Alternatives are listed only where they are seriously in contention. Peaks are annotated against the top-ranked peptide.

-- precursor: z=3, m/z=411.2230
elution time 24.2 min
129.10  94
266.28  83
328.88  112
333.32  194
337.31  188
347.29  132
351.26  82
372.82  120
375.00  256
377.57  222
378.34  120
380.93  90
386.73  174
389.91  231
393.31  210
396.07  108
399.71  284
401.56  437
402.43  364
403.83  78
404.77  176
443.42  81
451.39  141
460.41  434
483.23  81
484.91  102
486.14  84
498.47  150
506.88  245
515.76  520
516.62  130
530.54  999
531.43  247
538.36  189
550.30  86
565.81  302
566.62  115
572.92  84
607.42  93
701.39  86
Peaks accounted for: {"y3 +EAK": 347.29, "y4 +L": 460.41, "y5 2+ +A": 266.28, "y8 2+ +EKI": 451.39, "y9 2+ +E": 515.76, "y10 2+ +N": 572.92, "b6": 701.39, "b6 2+": 351.26, "b7 2+ or y7 2+": 386.73, "b8 2+ or y4-NH3": 443.42}
Proposed peptides:
1. SNEEKIALEAK	0.99
Molecular formula: C52H90N14O20
Monoisotopic mass: 1230.6456 Da
Mass error: +1.3 ppm
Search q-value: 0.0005
Measured neutral mass: 1230.647 Da
Residues whose order the peaks leave open: E4-I6, E9-K11

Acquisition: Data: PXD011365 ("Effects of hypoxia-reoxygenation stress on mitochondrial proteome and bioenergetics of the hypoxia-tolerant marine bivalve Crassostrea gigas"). The material is from Magallana gigas. The sample: material: gill mitochondria. Peptides were generated by digestion with trypsin. Fragmentation technique: CID. Fragments were measured at unit resolution, so match them within 0.5 m/z.